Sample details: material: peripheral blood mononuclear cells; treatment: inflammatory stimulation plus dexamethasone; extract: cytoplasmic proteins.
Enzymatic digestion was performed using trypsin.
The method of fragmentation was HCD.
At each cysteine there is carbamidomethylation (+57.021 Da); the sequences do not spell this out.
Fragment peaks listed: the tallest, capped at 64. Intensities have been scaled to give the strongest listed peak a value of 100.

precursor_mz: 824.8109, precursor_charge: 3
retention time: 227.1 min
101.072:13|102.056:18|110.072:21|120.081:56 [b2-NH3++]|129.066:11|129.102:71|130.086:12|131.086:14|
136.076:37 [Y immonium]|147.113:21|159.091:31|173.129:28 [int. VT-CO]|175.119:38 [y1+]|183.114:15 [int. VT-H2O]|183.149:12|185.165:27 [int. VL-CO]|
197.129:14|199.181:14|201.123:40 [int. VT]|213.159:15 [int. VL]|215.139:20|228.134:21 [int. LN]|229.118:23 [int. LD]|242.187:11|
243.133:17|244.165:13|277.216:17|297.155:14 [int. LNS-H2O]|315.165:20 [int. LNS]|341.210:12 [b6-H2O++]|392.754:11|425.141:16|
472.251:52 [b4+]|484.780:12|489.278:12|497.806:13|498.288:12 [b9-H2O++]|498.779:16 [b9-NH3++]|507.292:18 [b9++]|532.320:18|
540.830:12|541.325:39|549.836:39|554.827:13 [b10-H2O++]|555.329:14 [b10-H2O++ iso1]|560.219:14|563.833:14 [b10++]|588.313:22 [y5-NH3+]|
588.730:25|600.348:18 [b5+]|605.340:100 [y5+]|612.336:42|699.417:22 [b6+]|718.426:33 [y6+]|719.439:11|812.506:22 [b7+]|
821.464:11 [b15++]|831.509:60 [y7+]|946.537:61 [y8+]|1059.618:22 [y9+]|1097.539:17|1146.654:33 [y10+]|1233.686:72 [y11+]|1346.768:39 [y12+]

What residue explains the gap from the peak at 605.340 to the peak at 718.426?
The gap equals 113.086 and corresponds to leucine or isoleucine (L/I), which has a residue mass of 113.084.

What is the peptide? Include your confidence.
RVTDKVLNSIISSLDLLPYGLR, 0.99

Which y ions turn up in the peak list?
y1, y5, y6, y7, y8, y9, y10, y11 and y12.

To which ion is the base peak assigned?
Identity of m/z 605.340: y5+ - the last 5 residues (PYGLR), charge 1+.

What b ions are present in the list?
b4, b5, b6, b7, b9, b10 and b15.